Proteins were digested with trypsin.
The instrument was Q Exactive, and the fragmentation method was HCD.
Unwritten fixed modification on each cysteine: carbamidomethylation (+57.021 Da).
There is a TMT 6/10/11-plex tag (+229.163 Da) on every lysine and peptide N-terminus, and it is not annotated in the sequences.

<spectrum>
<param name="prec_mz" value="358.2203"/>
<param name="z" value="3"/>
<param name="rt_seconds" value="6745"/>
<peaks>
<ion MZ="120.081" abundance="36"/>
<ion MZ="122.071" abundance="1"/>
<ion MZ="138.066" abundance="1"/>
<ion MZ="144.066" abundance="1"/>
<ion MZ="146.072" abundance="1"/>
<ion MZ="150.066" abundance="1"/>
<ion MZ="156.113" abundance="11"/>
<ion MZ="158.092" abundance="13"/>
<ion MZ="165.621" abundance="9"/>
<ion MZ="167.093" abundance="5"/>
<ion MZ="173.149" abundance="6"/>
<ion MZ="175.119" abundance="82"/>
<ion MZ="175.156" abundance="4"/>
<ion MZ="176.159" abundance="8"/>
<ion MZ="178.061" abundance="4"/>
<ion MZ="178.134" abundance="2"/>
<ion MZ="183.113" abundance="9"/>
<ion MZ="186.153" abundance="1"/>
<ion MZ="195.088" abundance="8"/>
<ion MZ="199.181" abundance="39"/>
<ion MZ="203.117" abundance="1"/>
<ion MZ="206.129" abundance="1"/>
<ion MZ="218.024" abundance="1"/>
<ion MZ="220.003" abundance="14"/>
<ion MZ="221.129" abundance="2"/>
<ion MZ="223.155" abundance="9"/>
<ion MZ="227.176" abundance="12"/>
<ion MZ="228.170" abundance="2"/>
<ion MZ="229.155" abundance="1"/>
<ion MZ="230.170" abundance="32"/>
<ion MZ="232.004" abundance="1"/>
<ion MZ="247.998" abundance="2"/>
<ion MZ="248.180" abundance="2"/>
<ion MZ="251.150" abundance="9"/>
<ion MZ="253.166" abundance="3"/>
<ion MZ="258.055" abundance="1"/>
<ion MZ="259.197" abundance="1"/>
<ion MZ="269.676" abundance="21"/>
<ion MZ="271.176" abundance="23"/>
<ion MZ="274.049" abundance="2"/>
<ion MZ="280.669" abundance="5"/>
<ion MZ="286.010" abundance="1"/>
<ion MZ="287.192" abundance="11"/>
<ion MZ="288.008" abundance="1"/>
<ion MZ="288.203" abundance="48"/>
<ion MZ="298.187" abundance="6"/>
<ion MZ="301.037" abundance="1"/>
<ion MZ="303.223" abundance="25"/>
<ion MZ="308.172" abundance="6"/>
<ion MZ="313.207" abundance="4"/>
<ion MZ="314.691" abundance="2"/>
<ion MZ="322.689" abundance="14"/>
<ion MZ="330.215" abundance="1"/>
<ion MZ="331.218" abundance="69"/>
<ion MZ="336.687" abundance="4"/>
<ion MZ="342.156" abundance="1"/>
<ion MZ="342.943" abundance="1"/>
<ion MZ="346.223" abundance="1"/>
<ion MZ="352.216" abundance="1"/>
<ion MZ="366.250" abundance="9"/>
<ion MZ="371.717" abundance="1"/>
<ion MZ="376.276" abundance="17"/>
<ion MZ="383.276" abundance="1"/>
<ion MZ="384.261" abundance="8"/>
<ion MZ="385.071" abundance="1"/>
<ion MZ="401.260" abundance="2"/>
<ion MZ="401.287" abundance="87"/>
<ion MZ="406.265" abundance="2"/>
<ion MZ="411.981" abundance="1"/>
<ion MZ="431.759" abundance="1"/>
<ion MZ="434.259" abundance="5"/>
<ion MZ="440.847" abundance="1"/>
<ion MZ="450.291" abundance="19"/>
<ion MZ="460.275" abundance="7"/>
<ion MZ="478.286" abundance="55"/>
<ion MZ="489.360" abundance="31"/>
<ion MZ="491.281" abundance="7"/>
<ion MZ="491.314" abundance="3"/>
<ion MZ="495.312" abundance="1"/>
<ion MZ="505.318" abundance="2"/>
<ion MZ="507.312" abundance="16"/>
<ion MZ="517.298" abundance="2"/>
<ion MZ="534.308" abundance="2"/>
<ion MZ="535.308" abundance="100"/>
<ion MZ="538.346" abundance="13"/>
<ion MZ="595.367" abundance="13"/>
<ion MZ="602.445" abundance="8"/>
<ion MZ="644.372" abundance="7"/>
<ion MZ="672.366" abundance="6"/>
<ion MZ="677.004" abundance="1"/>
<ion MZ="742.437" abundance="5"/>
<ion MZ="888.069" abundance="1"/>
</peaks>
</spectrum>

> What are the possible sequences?
1) TFGHLLR | 99%

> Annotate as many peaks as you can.
175.119: y1+ +R | 288.203: y2+ +L | 401.287: y3+ +L | 538.346: y4+ +H | 269.676: y4++ | 595.367: y5+ +G | 298.187: y5++ | 742.437: y6+ +F | 371.717: y6++ | 331.218: b1+ +T | 478.286: b2+ +F | 535.308: b3+ +G | 672.366: b4+ +H | 336.687: b4++ | 158.092: y1-NH3+ | 271.176: y2-NH3+ | 383.276: y3-H2O+ | 384.261: y3-NH3+ | 460.275: b2-H2O+ | 517.298: b3-H2O+ | 303.223: a1+ | 450.291: a2+ | 507.312: a3+ | 644.372: a4+ | 352.216: precursor-H2O+++ | 167.093: internal-GH-CO | 195.088: internal-GH | 199.181: internal-LL-CO | 223.155: internal-HL-CO | 227.176: internal-LL | 251.150: internal-HL | 308.172: internal-GHL | 342.156: internal-FGH | 120.081: immonium F | 230.170: tag ion

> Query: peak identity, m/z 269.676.
That's y4++ at m/z 269.676, in other words the last 4 residues (HLLR), charge 2+.